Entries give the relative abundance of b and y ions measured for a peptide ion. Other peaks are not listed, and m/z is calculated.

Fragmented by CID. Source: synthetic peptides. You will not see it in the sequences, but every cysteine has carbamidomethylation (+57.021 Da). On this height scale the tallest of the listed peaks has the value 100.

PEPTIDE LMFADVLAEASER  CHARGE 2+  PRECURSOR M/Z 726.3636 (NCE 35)
662.310  100% (y6)
775.394  97% (y7)
591.273  91% (y5)
790.417  47% (b7)
1207.595  43% (y11)
990.496  40% (b9)
462.231  39% (y4)
677.333  39% (b6)
989.490  37% (y9)
1061.534  35% (b10)
391.194  33% (y3)
861.454  33% (b8)
874.463  25% (y8)
1060.527  25% (y10)
604.301  16% (y11^2)
392.200  13% (b3)
578.264  13% (b5)
463.237  11% (b4)
1148.566  10% (b11)
304.162  9% (y2)
669.822  8% (y12^2)
245.132  6% (b2)
1277.608  3% (b12)
530.767  2% (y10^2)

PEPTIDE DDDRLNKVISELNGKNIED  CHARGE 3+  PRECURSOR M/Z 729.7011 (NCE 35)
963.008  100% (b17^2)
789.374  33% (y7)
1027.529  23% (b18^2)
756.886  21% (b13^2)
849.444  19% (b15^2)
1118.532  19% (y10)
675.331  18% (y6)
699.865  18% (b12^2)
902.458  18% (y8)
478.743  17% (b8^2)
643.323  17% (b11^2)
906.466  17% (b16^2)
535.285  13% (b9^2)
857.411  12% (b7)
615.273  11% (b5)
785.397  10% (b14^2)
1231.616  9% (y11)
956.480  7% (b8)
1031.500  6% (y9)
578.801  5% (b10^2)
665.846  5% (y12^2)
1069.564  5% (b9)
502.189  4% (b4)
616.312  4% (y11^2)
618.309  4% (y5)
786.915  4% (y14^2)
843.457  4% (y15^2)
263.087  3% (y2)
429.209  3% (b7^2)
231.061  2% (b2)
346.088  2% (b3)
490.214  2% (y4)
516.254  2% (y9^2)
559.770  2% (y10^2)
921.508  2% (y16^2)
979.021  2% (y17^2)
376.171  1% (y3)
395.190  1% (y7^2)
1285.638  1% (b11)
1330.685  1% (y12)

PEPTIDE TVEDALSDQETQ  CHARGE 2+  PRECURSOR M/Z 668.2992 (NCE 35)
707.284  100% (y6)
629.314  75% (b6)
820.368  18% (y7)
620.252  15% (y5)
1189.522  13% (b11)
716.346  12% (b7)
516.230  9% (b5)
1088.474  9% (b10)
831.373  8% (b8)
505.225  7% (y4)
1006.432  6% (y9)
959.432  5% (b9)
248.124  4% (y2)
891.405  4% (y8)
330.166  2% (b3)
377.167  2% (y3)
445.193  2% (b4)

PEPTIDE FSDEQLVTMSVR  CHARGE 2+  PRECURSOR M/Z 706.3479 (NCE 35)
593.308  100% (y5)
692.376  60% (y6)
819.388  47% (b7)
805.460  33% (y7)
361.219  27% (y3)
933.519  27% (y8)
492.260  20% (y4)
479.177  13% (b4)
607.236  13% (b5)
720.320  13% (b6)
1051.476  13% (b9)
1062.561  13% (y9)
920.436  7% (b8)
1138.509  7% (b10)
1177.588  7% (y10)